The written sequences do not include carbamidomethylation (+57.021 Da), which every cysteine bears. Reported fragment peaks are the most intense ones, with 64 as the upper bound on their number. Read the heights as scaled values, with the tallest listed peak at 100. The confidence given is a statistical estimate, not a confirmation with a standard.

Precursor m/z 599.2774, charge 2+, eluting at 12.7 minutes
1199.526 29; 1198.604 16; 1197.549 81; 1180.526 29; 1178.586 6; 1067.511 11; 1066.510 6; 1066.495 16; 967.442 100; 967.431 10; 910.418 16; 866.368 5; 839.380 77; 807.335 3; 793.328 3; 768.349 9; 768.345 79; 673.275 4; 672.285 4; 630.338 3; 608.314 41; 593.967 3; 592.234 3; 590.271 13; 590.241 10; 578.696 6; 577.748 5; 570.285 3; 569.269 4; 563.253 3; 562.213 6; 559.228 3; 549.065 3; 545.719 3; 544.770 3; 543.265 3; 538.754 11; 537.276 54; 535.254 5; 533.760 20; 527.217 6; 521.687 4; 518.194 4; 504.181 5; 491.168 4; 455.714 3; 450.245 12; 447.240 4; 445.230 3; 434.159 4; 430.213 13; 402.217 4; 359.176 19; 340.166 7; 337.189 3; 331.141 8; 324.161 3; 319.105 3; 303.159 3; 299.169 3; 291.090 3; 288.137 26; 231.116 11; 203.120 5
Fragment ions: 203.120 -> a2+, 231.116 -> b2+, 288.137 -> b3+, 299.169 -> internal VGAA, 319.105 -> internal CAS, 359.176 -> b4+, 402.217 -> a5+, 430.213 -> b5+, 450.245 -> y4+, 455.714 -> y9++, 533.760 -> y11++, 537.276 -> y5+, 590.241 -> b6+, 590.271 -> prec-H2O++, 608.314 -> y6+, 768.345 -> y7+, 839.380 -> y8+, 910.418 -> y9+, 967.442 -> y10+, 1066.510 -> y11+, 1197.549 -> prec+
Top candidate: MVGAACASGAFR, probability 99%
Modifications: only the fixed ones
Chemical formula: C49H80N16O15S2
Intensity explained: 69%
Source protein: Phosphate acyltransferase (plsX, B2UMF9)
Location: 265-276
Organism: Akkermansia muciniphila
Neutral mass: 1196.540 Da

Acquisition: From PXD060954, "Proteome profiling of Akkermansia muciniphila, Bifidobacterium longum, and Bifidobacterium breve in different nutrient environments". The sample was taken from Akkermansia muciniphila ATCC BAA-835. The enzyme used for digestion was trypsin. Run on timsTOF Pro.